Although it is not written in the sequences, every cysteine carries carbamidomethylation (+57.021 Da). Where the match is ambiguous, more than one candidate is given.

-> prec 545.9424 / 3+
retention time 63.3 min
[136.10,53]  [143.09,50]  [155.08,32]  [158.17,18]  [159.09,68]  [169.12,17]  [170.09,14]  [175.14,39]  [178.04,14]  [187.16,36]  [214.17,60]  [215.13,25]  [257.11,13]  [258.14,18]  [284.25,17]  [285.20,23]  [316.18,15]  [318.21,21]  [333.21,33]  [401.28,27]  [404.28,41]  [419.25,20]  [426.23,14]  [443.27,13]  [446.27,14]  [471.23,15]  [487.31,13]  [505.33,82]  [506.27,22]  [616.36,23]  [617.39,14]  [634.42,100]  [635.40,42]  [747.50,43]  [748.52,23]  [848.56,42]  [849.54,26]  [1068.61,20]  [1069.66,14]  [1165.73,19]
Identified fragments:
y1: 175.14
y3: 333.21
y4: 404.28
y5: 505.33
y6: 634.42
y7: 747.50
y8: 848.56
y10: 1068.61
y11: 1165.73
b2: 143.09
b3: 214.17
b4: 285.20
b5: 471.23
y1-NH3: 158.17
y3-NH3: 316.18
y5-H2O: 487.31
y6-H2O: 616.36
a5: 443.27
imm Y: 136.10
imm W: 159.09
y6 13C: 635.40
y7 13C: 748.52
y8 13C: 849.54
y10 13C: 1069.66
Interpretation: AAAAWPGYTLETASAR
Posterior probability: 0.99
Modified residues: none | Calculated monoisotopic mass: 1634.8053 Da | Intensity explained: 73% | Bonds covered: 12 of 15 | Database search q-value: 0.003 | Cleavage: one end was not made by the enzyme | Stretches of unproven order: G7-Y8, S14-A15

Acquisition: Digestion protease: trypsin. Acquired with HCD fragmentation. Fragment tolerance: 0.5 m/z.